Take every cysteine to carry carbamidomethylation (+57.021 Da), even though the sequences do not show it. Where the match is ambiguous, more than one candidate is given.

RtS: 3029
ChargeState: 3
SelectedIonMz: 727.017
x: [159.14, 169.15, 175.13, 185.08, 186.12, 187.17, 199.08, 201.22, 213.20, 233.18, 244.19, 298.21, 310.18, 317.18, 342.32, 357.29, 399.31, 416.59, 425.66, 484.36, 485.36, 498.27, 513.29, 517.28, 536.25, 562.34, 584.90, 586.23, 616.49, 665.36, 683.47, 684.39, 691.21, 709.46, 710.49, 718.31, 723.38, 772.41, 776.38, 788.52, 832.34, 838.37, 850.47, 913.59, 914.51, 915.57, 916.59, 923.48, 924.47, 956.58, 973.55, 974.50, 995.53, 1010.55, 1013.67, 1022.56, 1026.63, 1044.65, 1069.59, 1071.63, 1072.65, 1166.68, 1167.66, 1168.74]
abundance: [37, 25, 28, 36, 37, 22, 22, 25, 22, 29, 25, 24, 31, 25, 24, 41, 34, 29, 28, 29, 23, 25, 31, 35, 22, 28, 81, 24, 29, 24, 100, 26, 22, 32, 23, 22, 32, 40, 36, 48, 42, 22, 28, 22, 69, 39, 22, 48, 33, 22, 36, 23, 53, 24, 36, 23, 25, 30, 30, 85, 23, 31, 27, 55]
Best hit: (fo)-RGTGGVDTAAVGSVFDVSNADR (confidence 0.35)
Measured neutral mass: 2178.029 Da
Marked peaks:
175.13,y_1
185.08,b_1
498.27,b_11-H2O(2+)
536.25,b_12(2+)
562.34,y_5
772.41,b_8
776.38,y_7
914.51,b_10
915.57,b_10 isotope
923.48,y_8
924.47,y_8 isotope
1013.67,b_11
1022.56,y_9
1166.68,y_11
1167.66,y_11 isotope

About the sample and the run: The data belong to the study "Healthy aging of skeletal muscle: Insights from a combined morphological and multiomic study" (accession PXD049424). The biological source of the sample is Homo sapiens. The digesting enzyme was trypsin. MS/MS on Orbitrap Fusion Lumos, fragmentation by HCD. The fragment scans are low resolution (about ±0.5 m/z).